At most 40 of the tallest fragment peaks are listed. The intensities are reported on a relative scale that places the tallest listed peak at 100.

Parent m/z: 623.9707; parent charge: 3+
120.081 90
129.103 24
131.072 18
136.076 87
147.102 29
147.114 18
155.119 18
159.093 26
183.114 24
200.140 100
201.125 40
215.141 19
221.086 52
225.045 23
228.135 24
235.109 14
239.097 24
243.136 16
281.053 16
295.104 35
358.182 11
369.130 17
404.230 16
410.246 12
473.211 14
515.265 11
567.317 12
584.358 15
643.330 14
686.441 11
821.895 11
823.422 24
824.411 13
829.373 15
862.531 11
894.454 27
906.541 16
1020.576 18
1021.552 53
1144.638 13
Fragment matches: 120.081 [F immonium], 129.103 [y(1)-H2O], 136.076 [Y immonium], 147.114 [y(1)], 159.093 [W immonium], 200.140 [y(2)-H2O], 201.125 [y(2)-NH3], 215.141 [a(2)], 235.109 [internal AY], 243.136 [b(2)], 358.182 [internal PLM(ox)], 404.230 [y(3)], 473.211 [internal PLM(ox)D], 515.265 [y(4)-NH3], 567.317 [b(5)], 643.330 [y(5)-NH3], 823.422 [y(6)], 829.373 [b(7)], 894.454 [y(7)]
Shortlist: {"IENPLM(ox)DFAYQQWAK": 0.99}
Modifications: oxidation on M6
Chemical formula: C86H124N20O25S
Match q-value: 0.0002
Taxon: Saccharomyces cerevisiae
Observed mass: 1868.890 Da
Order not fixed by the main ion series: I1-E2, N3-L5, M6-D7, Y10-Q12, W13-A14

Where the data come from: The sample originates from Saccharomyces cerevisiae. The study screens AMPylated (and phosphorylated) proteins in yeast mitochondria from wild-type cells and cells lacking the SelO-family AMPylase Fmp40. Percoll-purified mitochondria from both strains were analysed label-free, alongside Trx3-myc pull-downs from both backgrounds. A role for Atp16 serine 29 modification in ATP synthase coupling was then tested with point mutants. Recorded for this sample: material: mitochondria; genotype: wild type; method: Orbitrap Exploris 480, DDA positive mode. Protease used: trypsin. Fragmentation was done with HCD.